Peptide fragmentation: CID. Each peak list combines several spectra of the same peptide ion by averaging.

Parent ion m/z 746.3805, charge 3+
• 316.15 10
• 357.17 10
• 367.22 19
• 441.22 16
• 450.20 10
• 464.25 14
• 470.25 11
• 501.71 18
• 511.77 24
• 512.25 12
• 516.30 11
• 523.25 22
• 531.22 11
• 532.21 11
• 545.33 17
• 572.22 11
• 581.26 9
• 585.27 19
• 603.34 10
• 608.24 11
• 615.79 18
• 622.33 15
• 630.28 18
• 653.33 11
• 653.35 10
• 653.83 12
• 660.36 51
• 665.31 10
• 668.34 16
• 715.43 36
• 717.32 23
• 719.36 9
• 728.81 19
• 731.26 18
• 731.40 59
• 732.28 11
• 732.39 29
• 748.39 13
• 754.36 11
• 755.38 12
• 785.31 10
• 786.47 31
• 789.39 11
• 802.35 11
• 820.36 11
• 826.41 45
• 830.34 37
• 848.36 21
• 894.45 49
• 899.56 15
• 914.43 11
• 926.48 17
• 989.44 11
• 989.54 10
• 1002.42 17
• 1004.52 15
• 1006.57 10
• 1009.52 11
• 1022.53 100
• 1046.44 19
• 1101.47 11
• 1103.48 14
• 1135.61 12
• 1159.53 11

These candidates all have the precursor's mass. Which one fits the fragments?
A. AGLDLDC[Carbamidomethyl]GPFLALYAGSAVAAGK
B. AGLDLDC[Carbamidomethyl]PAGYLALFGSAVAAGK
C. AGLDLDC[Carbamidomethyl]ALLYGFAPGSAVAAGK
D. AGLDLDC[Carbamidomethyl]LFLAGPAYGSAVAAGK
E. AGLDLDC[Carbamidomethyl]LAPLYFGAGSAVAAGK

Candidate A, AGLDLDC[Carbamidomethyl]GPFLALYAGSAVAAGK. Count of matched b and y ions: 11 for A, 6 for B, 6 for C, 7 for D and 7 for E.

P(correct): 99%
Identified fragments: b4 = 357.17; b5 = 470.25; y6 = 516.30; b6 = 585.27; y7 = 603.34; y8 = 660.36; y9 = 731.40; b8 = 802.35; y10 = 894.45; y20-H2O++ = 989.44; y11-H2O = 989.54; b10 = 1046.44; b11 = 1159.53